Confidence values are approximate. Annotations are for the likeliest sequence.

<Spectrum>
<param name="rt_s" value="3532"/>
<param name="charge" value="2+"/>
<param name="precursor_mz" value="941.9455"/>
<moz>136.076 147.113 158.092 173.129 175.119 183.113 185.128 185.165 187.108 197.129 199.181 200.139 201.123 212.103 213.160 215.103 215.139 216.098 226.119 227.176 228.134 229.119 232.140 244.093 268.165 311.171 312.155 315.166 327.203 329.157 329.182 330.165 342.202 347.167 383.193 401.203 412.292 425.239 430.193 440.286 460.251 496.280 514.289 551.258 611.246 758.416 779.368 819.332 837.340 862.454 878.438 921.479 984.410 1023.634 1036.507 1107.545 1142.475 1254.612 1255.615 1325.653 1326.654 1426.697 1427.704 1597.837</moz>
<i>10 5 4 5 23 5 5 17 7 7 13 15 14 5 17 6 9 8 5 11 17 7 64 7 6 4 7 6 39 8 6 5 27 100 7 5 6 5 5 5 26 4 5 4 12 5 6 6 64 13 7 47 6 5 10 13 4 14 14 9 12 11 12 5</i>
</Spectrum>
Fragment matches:
175.119  y1 +R
232.140  y2 +G
347.167  y3 +D
460.251  y4 +L
611.246  y5 +C(triox)
837.340  y7 +PE
984.410  y8 +F
1142.475  y10 +TG
213.160  b2 +VI
327.203  b3 +N
440.286  b4 +I
158.092  y1-NH3
329.157  y3-H2O
819.332  y7-H2O
1255.615  b12-NH3
185.165  a2
412.292  a4
173.129  int. IS-CO
183.113  int. IS-H2O
187.108  int. DV-CO
200.139  int. IN-CO
201.123  int. IS
215.103  int. DV
228.134  int. IN
229.119  int. LD
315.166  int. NIS
430.193  int. NISD
Peptide call: VINISDVTGFPEC(triox)LDGR (probable, 90%)
Modified residues: trioxidation on C13
Formula: C79H127N21O30S
Calculated monoisotopic mass: 1881.8778 Da
Explained intensity: 60%
Backbone bonds with an ion: 11 of 16
Taxon: Acetivibrio thermocellus
Precursor neutral mass: 1881.876 Da
Order not shown by the fragments: V1-I2, S5-V7, T8-G9, P11-E12

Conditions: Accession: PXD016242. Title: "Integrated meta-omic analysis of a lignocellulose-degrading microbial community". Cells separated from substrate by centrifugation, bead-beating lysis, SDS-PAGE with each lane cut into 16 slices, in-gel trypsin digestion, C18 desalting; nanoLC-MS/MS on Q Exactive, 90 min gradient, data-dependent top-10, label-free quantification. The sample: organism: SEM1b microbial consortium (Ruminiclostridium thermocellum, Coprothermobacter proteolyticus, Methanothermobacter thermautotrophicus and others); material: cells from culture; medium: spruce cellulose medium; time: 23 h. Proteolytic enzyme: trypsin. Acquisition: HCD on Q Exactive.